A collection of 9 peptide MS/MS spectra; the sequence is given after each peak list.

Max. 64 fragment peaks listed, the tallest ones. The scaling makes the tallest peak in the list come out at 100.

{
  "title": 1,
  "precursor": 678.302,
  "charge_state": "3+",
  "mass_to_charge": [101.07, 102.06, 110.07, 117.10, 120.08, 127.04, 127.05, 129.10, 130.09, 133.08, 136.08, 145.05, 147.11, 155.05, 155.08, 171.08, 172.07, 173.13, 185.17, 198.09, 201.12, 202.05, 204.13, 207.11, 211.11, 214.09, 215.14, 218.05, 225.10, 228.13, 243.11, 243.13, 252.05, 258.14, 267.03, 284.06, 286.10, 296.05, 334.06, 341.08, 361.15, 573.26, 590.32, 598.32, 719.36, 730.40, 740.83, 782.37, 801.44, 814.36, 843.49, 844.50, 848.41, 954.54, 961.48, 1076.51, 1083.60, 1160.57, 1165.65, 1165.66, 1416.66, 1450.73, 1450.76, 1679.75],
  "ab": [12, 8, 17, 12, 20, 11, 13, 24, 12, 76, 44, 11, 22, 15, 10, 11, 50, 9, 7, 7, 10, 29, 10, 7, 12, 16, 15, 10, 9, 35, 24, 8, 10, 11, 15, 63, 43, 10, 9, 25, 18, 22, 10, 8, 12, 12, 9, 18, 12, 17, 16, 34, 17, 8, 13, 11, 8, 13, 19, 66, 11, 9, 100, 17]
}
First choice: GNAYFM(+15.99)QEDLEESAERK
How sure: 0.99
Next best: -
Chemical formula: C85H129N23O33S
Matched intensity: 27%
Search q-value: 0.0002
Ion assignments: 147.11: y1, 590.32: y5, 719.36: y6, 848.41: y7, 961.48: y8, 1076.51: y9, 740.83: y12++, 814.36: y13++, 172.07: b2, 243.11: b3, 129.10: y1-H2O, 130.09: y1-NH3, 1416.66: y12-CH4SO, 155.05: b2-NH3, 225.10: b3-H2O, 101.07: Imm-Q, 102.06: Imm-E, 120.08: Imm-F, 136.08: Imm-Y

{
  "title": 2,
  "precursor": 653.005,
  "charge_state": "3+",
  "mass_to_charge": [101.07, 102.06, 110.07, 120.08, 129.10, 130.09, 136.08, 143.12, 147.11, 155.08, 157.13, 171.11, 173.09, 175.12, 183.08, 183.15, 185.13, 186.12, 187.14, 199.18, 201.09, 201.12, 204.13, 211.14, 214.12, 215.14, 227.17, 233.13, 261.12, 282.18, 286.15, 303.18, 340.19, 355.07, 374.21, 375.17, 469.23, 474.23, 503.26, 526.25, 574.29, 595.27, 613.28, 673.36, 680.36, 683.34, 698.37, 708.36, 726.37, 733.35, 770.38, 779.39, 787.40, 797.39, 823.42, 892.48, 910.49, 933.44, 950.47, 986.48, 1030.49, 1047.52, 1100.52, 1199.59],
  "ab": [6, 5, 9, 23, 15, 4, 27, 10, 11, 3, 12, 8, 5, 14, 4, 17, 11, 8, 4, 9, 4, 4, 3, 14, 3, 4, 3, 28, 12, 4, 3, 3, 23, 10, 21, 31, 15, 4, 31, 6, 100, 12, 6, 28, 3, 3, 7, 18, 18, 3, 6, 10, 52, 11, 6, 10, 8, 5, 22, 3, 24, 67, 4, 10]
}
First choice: IAPLEEGSLPYNVAEAQR
How sure: 0.99
Next best: -
Chemical formula: C86H137N23O29
Matched intensity: 77%
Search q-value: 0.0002
Ion assignments: 175.12: y1, 303.18: y2, 374.21: y3, 503.26: y4, 574.29: y5, 673.36: y6, 787.40: y7, 950.47: y8, 1047.52: y9, 185.13: b2, 282.18: b3, 910.49: b9, 286.15: y2-NH3, 770.38: y7-NH3, 933.44: y8-NH3, 1030.49: y9-NH3, 779.39: b8-H2O, 892.48: b9-H2O, 157.13: a2, 143.12: VA-CO internal, 171.11: VA internal, 173.09: AE-CO internal, 183.08: AE-H2O internal, 183.15: PL-CO internal, 186.12: NV-CO internal, 201.09: AE internal, 201.12: SL internal, 211.14: PL internal, 214.12: NV internal, 233.13: PY-CO internal, 261.12: PY internal, 340.19: PLE internal, 375.17: PYN internal, 469.23: PLEE internal, 474.23: PYNV internal, 526.25: PLEEG internal, 613.28: PLEEGS internal, 101.07: Imm-Q, 102.06: Imm-E, 136.08: Imm-Y

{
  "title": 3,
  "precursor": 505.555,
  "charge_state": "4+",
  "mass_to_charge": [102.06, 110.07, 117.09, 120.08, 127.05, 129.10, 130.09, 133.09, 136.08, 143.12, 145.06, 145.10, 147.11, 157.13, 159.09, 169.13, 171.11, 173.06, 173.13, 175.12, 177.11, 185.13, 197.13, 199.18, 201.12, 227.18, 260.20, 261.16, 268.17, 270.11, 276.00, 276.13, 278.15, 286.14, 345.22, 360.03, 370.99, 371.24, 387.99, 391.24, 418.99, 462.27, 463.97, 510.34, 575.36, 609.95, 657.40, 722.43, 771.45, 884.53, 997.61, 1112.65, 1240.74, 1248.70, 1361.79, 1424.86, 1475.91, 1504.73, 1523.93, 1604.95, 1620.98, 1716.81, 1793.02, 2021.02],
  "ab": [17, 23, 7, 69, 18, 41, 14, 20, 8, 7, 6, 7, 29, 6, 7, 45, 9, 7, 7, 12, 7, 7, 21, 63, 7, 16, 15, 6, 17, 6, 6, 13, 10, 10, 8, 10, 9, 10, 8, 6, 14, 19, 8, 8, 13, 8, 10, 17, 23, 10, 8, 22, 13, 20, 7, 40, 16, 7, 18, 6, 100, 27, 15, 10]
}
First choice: ILGDPVALKDLLNFHILK
How sure: 0.99
Next best: -
Chemical formula: C96H159N23O24
Matched intensity: 64%
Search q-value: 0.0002
Ion assignments: 147.11: y1, 260.20: y2, 510.34: y4, 771.45: y6, 884.53: y7, 997.61: y8, 1112.65: y9, 1240.74: y10, 1424.86: y12, 1523.93: y13, 1620.98: y14, 1793.02: y16, 227.18: b2, 129.10: y1-H2O, 130.09: y1-NH3, 199.18: a2, 143.12: LG-CO internal, 145.06: GD-CO internal, 157.13: AL-CO internal, 169.13: PV-CO internal, 171.11: LG internal, 173.06: GD internal, 185.13: AL internal, 197.13: PV internal, 268.17: PVA internal, 270.11: GDP internal, 286.14: LGD internal, 110.07: Imm-H, 120.08: Imm-F

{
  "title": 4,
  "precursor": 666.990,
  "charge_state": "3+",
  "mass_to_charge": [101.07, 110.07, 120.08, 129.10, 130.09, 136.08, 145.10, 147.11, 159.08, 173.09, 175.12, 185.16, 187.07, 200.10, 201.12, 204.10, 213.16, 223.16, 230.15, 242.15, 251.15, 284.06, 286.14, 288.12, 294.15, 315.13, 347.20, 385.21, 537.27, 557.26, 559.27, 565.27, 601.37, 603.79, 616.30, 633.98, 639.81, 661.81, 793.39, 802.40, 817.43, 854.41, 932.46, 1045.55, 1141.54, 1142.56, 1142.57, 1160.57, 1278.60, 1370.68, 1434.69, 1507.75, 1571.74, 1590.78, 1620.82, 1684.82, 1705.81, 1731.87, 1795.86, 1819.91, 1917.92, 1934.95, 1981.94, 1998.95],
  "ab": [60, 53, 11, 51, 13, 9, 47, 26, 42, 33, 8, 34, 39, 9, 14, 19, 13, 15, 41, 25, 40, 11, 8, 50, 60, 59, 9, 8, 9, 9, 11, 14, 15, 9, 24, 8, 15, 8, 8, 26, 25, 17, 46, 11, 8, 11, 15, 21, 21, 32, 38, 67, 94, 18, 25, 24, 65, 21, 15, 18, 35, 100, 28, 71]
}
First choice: DAQLHLDEALRAQEDM(+15.99)K
How sure: 0.99
Next best: -
Chemical formula: C82H135N25O31S
Matched intensity: 53%
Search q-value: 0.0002
Ion assignments: 147.11: y1, 294.15: y2, 603.79: y10++, 1434.69: y12, 1571.74: y13, 1684.82: y14, 187.07: b2, 315.13: b3, 565.27: b5, 793.39: b7, 1590.78: b14, 1705.81: b15, 129.10: y1-H2O, 130.09: y1-NH3, 230.15: y2-CH4SO, 1142.57: y10-CH4SO, 1370.68: y12-CH4SO, 1507.75: y13-CH4SO, 1620.82: y14-CH4SO, 1795.86: y15-NH3, 159.08: a2, 537.27: a5, 1998.95: precursor, 101.07: Imm-Q, 110.07: Imm-H

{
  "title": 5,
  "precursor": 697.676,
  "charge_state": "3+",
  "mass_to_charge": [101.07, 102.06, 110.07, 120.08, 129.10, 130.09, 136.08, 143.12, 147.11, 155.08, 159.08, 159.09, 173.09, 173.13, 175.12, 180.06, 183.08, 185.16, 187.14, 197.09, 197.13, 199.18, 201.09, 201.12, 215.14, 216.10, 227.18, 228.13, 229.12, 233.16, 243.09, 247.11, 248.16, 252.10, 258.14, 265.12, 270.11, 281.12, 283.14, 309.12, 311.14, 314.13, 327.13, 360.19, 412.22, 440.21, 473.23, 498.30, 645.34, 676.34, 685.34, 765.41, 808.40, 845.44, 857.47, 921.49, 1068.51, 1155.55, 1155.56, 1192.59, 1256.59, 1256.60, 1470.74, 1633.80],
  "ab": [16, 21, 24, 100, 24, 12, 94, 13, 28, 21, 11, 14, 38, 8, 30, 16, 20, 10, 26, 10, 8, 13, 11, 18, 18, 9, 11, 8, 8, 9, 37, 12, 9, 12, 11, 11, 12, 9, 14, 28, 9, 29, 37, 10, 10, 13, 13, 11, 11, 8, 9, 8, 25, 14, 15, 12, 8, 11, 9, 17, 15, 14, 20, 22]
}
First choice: EASGLYTLTSM(+15.99)LYM(+15.99)HLTK
How sure: 0.99
Next best: -
Chemical formula: C92H147N21O30S2
Matched intensity: 54%
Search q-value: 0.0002
Ion assignments: 147.11: y1, 248.16: y2, 498.30: y4, 645.34: y5, 808.40: y6, 921.49: y7, 1068.51: y8, 1155.55: y9, 1256.60: y10, 685.34: y11++, 1470.74: y12, 1633.80: y13, 201.09: b2, 129.10: y1-H2O, 130.09: y1-NH3, 1192.59: y10-CH4SO, 676.34: y11-H2O++, 183.08: b2-H2O, 270.11: b3-H2O, 327.13: b4-H2O, 440.21: b5-H2O, 102.06: a1, 173.09: a2, 159.08: AS internal, 187.14: TL-CO internal, 197.13: TL-H2O internal, 215.14: TL internal, 216.10: ASG internal, 247.11: YT-H2O internal, 258.14: SGL internal, 265.12: YT internal, 110.07: Imm-H, 136.08: Imm-Y

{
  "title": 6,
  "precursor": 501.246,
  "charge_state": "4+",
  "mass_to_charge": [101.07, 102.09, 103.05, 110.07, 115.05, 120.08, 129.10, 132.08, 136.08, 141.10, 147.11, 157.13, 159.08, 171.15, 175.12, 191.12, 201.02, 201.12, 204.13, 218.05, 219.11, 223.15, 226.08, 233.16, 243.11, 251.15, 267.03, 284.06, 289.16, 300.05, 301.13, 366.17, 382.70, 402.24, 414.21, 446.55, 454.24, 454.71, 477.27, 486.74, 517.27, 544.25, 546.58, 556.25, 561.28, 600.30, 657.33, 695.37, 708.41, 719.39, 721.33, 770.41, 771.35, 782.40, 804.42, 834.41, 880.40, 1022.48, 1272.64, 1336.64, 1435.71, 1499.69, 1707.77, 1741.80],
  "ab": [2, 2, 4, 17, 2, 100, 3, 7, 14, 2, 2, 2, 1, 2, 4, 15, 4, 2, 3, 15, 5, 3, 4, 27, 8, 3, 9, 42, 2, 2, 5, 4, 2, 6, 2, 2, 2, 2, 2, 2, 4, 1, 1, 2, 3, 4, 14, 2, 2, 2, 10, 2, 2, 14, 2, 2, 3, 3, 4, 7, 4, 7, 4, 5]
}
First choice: FINQYHIDHLGM(+15.99)DINR
How sure: 0.99
Next best: -
Chemical formula: C88H132N26O26S
Matched intensity: 58%
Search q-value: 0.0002
Ion assignments: 175.12: y1, 289.16: y2, 402.24: y3, 517.27: y4, 721.33: y6, 834.41: y7, 1336.64: y11, 1499.69: y12, 1741.80: y14, 657.33: y6-CH4SO, 770.41: y7-CH4SO, 1272.64: y11-CH4SO, 1435.71: y12-CH4SO, 233.16: a2, 223.15: HI-CO internal, 243.11: NQ internal, 251.15: HI internal, 301.13: YH internal, 366.17: HID internal, 414.21: YHI internal, 101.07: Imm-Q, 110.07: Imm-H, 120.08: Imm-F, 136.08: Imm-Y

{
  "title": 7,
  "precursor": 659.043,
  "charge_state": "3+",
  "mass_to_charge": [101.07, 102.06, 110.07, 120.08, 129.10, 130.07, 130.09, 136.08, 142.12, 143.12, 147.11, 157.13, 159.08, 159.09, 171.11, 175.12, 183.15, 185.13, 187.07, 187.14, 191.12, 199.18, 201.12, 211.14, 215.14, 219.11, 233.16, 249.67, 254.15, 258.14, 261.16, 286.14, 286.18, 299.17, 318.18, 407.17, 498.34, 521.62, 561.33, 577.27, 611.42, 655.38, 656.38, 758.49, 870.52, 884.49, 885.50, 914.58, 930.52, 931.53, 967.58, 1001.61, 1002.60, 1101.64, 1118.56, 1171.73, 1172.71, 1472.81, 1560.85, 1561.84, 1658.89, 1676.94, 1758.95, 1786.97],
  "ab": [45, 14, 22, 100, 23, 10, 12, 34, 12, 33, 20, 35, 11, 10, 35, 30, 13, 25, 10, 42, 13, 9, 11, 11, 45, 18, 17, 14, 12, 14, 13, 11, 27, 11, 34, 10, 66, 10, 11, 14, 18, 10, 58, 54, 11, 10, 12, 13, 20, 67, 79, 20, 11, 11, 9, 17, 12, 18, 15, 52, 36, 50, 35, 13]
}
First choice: VAQPGDHVAVSGVFLPLLR
How sure: 0.99
Next best: -
Chemical formula: C91H147N25O24
Matched intensity: 37%
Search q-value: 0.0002
Ion assignments: 175.12: y1, 498.34: y4, 249.67: y4++, 611.42: y5, 758.49: y6, 914.58: y8, 1001.61: y9, 1171.73: y11, 1676.94: y16, 171.11: b2, 299.17: b3, 1118.56: b12, 143.12: a2, 258.14: AVS internal, 407.17: PGDH internal, 577.27: PGDHVA internal, 101.07: Imm-Q, 110.07: Imm-H, 120.08: Imm-F

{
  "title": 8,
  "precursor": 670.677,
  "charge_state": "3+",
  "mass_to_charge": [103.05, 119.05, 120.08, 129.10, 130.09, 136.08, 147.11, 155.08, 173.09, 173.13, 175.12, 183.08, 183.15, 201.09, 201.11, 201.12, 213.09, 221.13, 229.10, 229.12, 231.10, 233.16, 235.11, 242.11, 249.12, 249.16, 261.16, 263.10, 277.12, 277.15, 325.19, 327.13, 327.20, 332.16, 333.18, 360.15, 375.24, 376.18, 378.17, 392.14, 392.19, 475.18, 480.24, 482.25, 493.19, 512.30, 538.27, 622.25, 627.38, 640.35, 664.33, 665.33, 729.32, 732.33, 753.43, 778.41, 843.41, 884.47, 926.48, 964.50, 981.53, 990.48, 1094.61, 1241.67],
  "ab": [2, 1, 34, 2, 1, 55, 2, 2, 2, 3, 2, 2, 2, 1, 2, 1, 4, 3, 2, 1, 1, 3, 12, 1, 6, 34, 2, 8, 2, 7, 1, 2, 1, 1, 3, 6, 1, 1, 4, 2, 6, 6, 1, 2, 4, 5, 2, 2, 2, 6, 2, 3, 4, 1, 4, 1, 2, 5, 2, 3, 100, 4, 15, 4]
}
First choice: YLDFETFLPMLQHISR
How sure: 0.99
Next best: -
Chemical formula: C94H140N22O25S
Matched intensity: 85%
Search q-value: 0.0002
Ion assignments: 175.12: y1, 375.24: y3, 512.30: y4, 640.35: y5, 753.43: y6, 884.47: y7, 981.53: y8, 1094.61: y9, 1241.67: y10, 277.15: b2, 392.19: b3, 964.50: y8-NH3, 249.16: a2, 173.13: IS-CO internal, 201.11: PM-CO internal, 201.12: IS internal, 213.09: ET-H2O internal, 221.13: TF-CO internal, 229.10: PM internal, 229.12: LD internal, 231.10: ET internal, 233.16: FL-CO internal, 235.11: DF-CO internal, 249.12: TF internal, 261.16: FL internal, 263.10: DF internal, 277.12: FE internal, 360.15: FET-H2O internal, 378.17: FET internal, 392.14: DFE internal, 493.19: DFET internal, 120.08: Imm-F, 136.08: Imm-Y

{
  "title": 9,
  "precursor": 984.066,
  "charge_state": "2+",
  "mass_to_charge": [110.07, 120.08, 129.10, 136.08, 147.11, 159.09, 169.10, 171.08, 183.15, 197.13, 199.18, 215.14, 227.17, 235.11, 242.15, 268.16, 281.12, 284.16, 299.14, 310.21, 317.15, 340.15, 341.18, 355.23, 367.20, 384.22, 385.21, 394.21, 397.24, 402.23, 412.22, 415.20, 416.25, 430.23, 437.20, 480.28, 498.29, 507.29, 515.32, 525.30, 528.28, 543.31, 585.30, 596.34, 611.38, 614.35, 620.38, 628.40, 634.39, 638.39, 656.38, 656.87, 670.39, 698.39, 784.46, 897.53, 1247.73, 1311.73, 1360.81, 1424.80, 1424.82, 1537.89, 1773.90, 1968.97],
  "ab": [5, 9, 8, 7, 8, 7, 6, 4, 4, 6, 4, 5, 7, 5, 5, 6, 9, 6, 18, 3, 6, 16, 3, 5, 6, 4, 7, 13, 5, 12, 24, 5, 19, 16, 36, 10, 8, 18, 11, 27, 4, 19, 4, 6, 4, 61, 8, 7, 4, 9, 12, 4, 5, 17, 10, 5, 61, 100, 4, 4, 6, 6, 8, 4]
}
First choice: AGSTILLPAVM(+15.99)LGIPTPTAK
How sure: 0.90
Next best: -
Chemical formula: C89H155N21O26S
Matched intensity: 62%
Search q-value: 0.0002
Ion assignments: 147.11: y1, 416.25: y4, 614.35: y6, 784.46: y8, 1311.73: y13, 1424.82: y14, 317.15: b4, 430.23: b5, 543.31: b6, 129.10: y1-H2O, 596.34: y6-H2O, 1247.73: y13-CH4SO, 299.14: b4-H2O, 412.22: b5-H2O, 525.30: b6-H2O, 638.39: b7-H2O, 402.23: a5, 515.32: a6, 169.10: PA internal, 197.13: TI-H2O internal, 199.18: IL-CO internal, 215.14: TI internal, 227.17: IL internal, 268.16: PAV internal, 415.20: PAVM(+15.99) internal, 528.28: PAVM(+15.99)L internal, 585.30: PAVM(+15.99)LG internal

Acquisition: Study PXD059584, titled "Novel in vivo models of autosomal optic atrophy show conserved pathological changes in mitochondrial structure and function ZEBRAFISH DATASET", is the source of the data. This one is from Danio rerio. Sample details: material: larval heads. Proteins were proteolysed with trypsin. Data were collected on Q Exactive. Processing: isotope clusters collapsed and converted to charge 1; other peaks left as measured.